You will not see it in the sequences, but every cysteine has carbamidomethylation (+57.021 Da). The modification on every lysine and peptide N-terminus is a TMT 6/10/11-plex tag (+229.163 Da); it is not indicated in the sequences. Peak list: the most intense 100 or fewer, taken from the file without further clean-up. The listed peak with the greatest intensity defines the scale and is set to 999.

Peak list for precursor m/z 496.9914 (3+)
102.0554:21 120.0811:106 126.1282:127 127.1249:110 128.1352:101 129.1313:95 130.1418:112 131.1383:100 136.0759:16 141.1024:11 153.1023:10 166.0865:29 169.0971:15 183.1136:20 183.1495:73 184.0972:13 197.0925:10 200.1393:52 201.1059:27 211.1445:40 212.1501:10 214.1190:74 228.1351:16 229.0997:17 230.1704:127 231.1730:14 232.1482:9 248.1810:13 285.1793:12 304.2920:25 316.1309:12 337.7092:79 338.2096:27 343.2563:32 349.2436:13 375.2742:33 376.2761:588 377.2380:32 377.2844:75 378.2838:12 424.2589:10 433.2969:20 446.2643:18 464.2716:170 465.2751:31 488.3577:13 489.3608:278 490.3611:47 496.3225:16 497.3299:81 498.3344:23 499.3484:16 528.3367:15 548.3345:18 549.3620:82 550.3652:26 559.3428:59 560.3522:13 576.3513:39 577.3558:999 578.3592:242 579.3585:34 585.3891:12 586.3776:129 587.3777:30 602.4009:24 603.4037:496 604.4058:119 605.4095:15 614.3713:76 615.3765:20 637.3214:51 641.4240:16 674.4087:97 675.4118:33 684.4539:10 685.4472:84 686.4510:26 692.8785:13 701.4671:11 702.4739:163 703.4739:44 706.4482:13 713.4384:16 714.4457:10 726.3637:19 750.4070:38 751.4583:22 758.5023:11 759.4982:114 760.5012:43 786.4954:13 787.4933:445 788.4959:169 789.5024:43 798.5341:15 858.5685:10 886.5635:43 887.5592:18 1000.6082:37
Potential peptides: {"FSLPIVNLK": "high"}
Modified residues: only the fixed ones
Molecular formula: C66[13C]8H123N13[15N]2O16
Matched intensity: 84%
Cleavages seen: 8 of 8
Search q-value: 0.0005
Neutral mass: 1487.952 Da
Fragment assignments: imm(F) 120.0811; reporter 126.1282; reporter 127.1249; reporter 128.1352; reporter 129.1313; reporter 130.1418; reporter 131.1383; internal LP-CO 183.1495; internal NL-CO 200.1393; internal LP 211.1445; internal LP iso1 212.1501; internal VN 214.1190; internal NL 228.1351; tag ion 230.1704; tag ion iso1 231.1730; a1 349.2436; y1 376.2761; b1 377.2380; internal PIVN 424.2589; b2-H2O 446.2643; b2 464.2716; b2 iso1 465.2751; y2 489.3608; y2 iso1 490.3611; a3 549.3620; a3 iso1 550.3652; b3-H2O 559.3428; b3 577.3558; b3 iso1 578.3592; b3 iso2 579.3585; y3-H2O 585.3891; y3-NH3 586.3776; y3-NH3 iso1 587.3777; y3 603.4037; y3 iso1 604.4058; y3 iso2 605.4095; b4 674.4087; b4 iso1 675.4118; y4-NH3 685.4472; y4-NH3 iso1 686.4510; y4 702.4739; y4 iso1 703.4739; a5 759.4982; a5 iso1 760.5012; b5 787.4933; b5 iso1 788.4959; b5 iso2 789.5024; y5-NH3 798.5341; a6 858.5685; b6 886.5635; b6 iso1 887.5592; b7 1000.6082

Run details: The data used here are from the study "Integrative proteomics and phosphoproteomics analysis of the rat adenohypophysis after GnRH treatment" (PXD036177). The analysed material came from Rattus norvegicus. Experimental condition: material: adenohypophysis; multiplexed conditions: negative control and GnRH (gonadorelin) treated. Cleavage enzyme: trypsin. Measured on Q Exactive HF (HCD).